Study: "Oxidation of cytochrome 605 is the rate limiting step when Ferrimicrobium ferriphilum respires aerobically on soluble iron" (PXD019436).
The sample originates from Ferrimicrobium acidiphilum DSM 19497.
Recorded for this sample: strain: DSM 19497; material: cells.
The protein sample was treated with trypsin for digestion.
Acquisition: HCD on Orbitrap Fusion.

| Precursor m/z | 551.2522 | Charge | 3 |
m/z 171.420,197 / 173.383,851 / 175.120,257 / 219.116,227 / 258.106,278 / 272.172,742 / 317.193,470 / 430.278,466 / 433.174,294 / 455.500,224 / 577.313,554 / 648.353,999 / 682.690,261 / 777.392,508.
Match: M[Oxidation]VDAGQEQEAM[Oxidation]LAAR
Match probability: 99%
Modifications: oxidation on M1 and oxidation on M11
Calculated monoisotopic mass: 1650.7342 Da
Precursor error: +0.4 ppm
Source protein: Translation initiation factor IF-2 (infB, A0A0D8FYI4)
Location: 387-401
Order not fixed by the main ion series: M1-A4, G5-Q8
Explained peaks:
m/z 171.420,197 [n/a] / 173.383,851 [n/a] / 175.120,257 [y1] / 219.116,227 [a2] / 258.106,278 [n/a] / 272.172,742 [n/a] / 317.193,470 [y3] / 430.278,466 [y4] / 433.174,294 [b4] / 455.500,224 [n/a] / 577.313,554 [y5] / 648.353,999 [y6] / 682.690,261 [n/a] / 777.392,508 [y7].